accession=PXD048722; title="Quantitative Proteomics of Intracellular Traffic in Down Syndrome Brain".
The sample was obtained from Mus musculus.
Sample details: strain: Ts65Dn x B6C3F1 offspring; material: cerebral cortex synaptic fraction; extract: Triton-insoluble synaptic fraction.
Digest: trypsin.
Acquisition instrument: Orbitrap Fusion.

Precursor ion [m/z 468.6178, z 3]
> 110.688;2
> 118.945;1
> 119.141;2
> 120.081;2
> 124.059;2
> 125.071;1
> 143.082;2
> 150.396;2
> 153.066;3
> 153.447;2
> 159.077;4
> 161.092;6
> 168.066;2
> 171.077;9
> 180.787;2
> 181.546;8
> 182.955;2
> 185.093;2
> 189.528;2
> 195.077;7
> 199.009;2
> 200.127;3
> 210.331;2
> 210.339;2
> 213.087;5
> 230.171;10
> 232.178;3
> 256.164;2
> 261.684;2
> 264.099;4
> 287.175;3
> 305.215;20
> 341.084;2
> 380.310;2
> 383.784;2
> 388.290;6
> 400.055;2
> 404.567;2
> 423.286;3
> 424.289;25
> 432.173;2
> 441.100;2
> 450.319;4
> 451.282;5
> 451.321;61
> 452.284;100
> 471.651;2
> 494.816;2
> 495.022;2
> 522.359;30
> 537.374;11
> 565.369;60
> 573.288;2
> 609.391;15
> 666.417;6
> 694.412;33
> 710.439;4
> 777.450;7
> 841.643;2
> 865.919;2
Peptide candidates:
* (tmtpro)-FLETSAK(tmtpro) (confidence 50%)
* (tmtpro)-FIETSAK(tmtpro) (confidence 50%)
Leucine and isoleucine cannot be told apart here.
Identified fragments for the leading candidate:
120.081,immonium F
159.077,internal SA
261.684,y2^2+
305.215,tag ion
424.289,a1
451.321,y1
452.284,b1
522.359,y2
537.374,a2
565.369,b2
609.391,y3
666.417,a3
694.412,b3
710.439,y4
777.450,b4-H2O